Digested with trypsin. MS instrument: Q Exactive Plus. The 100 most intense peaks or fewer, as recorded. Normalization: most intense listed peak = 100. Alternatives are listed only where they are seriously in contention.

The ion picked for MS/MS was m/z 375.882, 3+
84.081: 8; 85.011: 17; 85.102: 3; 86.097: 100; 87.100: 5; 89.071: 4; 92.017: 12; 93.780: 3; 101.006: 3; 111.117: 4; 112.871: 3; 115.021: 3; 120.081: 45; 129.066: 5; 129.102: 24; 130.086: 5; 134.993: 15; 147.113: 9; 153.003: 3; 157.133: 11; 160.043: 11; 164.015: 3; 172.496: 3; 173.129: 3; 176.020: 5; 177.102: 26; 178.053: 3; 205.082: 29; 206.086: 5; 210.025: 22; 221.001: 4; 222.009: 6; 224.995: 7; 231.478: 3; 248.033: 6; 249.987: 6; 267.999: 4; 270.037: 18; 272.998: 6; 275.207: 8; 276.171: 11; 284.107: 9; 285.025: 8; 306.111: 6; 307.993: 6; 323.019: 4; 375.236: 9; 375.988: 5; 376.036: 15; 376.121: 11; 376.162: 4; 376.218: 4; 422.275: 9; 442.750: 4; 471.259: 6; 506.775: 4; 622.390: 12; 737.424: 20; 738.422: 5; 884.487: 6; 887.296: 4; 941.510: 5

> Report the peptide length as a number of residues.
10 residues.

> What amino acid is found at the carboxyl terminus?
K = lysine.

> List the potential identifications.
1. IAGFDSIFKK (firm)

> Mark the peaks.
147.113	y1+ +K
275.207	y2+ +K
422.275	y3+ +F
622.390	y5+ +SI
737.424	y6+ +D
884.487	y7+ +F
442.750	y7++
941.510	y8+ +G
471.259	y8++
506.775	y9++ +A
129.102	y1-H2O+
130.086	y1-NH3+
157.133	a2+
129.066	AG internal
276.171	FK internal
84.081	Imm-K-NH3
86.097	Imm-L/I
120.081	Imm-F
87.100	Imm-L/I isotope
738.422	y6+ isotope

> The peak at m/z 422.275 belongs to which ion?
m/z 422.275 represents y3+, namely the last 3 residues (FKK), charge 1+.

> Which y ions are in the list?
y1, y2, y3, y5, y6, y7, y8 and y9.